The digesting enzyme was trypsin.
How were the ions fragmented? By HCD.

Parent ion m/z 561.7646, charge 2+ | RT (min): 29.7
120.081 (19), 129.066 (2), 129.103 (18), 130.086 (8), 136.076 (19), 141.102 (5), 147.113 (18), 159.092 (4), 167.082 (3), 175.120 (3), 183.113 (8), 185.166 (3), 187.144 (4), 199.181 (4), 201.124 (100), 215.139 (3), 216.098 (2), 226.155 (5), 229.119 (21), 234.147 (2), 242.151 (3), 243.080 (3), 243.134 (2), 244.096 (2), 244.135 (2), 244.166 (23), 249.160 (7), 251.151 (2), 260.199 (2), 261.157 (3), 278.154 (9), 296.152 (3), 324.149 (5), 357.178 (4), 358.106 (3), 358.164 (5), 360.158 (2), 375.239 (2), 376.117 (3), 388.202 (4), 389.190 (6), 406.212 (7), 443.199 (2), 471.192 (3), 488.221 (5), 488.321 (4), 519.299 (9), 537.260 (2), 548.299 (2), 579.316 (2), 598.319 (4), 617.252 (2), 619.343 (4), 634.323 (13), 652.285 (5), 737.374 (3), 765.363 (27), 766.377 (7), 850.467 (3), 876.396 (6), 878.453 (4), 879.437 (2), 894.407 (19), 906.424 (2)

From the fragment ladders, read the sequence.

The 2+ precursor at m/z 561.7646 corresponds to a neutral mass of 1121.515 Da.

Start at 19.018 (water plus a proton) and follow the y series from the C-terminus:
y1 147.113: +128.095 = K
y2 278.154: +131.041 = M
y3 406.212: +128.058 = Q
y4 519.299: +113.087 = L/I
y5 634.323: +115.024 = D
y6 765.363: +131.040 = M
y7 894.407: +129.044 = E
From the final y ion to the whole peptide (MH+): 228.11 = a gap that fits D + L/I, or E + V (order open)

b-ion series, N-terminus onward, starting at 1.007 (a proton):
b2 229.119: +228.112 = a gap that fits D + L/I, or E + V, or M + P (order open)
b3 358.164: +129.045 = E

So far the sequence reads [228.112 Da]EMDLQMK, with masses in place of the unread parts. Read L as L or I.

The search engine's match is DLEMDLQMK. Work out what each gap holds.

Gap 228.112 -> DL (228.111)
Calculated mass 1121.510 Da; observed 1121.515 Da.

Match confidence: 99%
What each peak is: [(129.10, "y1-H2O+"), (130.09, "y1-NH3+"), (147.11, "y1+"), (201.12, "a2+"), (215.14, "int. LE-CO"), (229.12, "b2+"), (242.15, "int. LQ"), (243.13, "int. LE"), (278.15, "y2+"), (357.18, "int. DLQ"), (358.11, "int. EMD-H2O"), (358.16, "b3+"), (360.16, "int. MDL"), (376.12, "int. EMD"), (388.20, "y3-H2O+"), (389.19, "y3-NH3+"), (406.21, "y3+"), (471.19, "b4-H2O+"), (488.22, "int. MDLQ"), (519.30, "y4+"), (634.32, "y5+"), (765.36, "y6+"), (876.40, "y7-H2O+"), (894.41, "y7+")]